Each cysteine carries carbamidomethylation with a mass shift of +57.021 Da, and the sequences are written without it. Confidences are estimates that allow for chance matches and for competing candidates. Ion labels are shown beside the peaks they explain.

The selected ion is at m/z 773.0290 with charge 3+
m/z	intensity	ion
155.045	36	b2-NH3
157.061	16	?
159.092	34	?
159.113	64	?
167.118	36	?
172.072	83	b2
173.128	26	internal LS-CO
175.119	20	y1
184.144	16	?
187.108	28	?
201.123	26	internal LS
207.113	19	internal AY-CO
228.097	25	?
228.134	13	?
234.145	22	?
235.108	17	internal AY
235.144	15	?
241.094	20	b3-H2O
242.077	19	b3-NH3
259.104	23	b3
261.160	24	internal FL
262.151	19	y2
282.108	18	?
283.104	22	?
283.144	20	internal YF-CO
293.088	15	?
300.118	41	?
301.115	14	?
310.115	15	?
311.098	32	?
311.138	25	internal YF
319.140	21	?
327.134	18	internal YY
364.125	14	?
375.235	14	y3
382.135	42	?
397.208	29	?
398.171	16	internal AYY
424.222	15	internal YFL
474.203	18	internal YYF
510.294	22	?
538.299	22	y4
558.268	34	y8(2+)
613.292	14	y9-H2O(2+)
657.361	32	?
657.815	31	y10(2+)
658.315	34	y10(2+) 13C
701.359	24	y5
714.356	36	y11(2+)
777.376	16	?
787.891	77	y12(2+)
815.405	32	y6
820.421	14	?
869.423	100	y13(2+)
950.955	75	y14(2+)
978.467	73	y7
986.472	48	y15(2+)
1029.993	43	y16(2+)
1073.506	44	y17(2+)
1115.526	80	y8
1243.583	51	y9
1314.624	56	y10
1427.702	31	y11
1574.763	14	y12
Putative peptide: GNSSAYYFLAQHYNYYLSR
Chance of being right: 99%
PTMs: none
Intensity explained: 69%
Backbone bonds with an ion: 17 of 18
Measured neutral mass: 2316.065 Da
Order not fixed by the main ion series: G1-N2

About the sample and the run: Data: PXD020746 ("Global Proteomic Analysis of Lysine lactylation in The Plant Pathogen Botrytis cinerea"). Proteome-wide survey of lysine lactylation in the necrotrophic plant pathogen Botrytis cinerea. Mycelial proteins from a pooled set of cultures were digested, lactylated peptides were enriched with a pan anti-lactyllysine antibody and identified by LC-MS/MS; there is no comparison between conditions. Experimental condition: organism: Botrytis cinerea; strain: B05.10; material: mycelium; genotype: wild type; medium: YEPD; extract: anti-lactyllysine enriched tryptic peptides. The peptides come from proteins digested with trypsin. MS instrument: Q Exactive HF | fragmentation: HCD.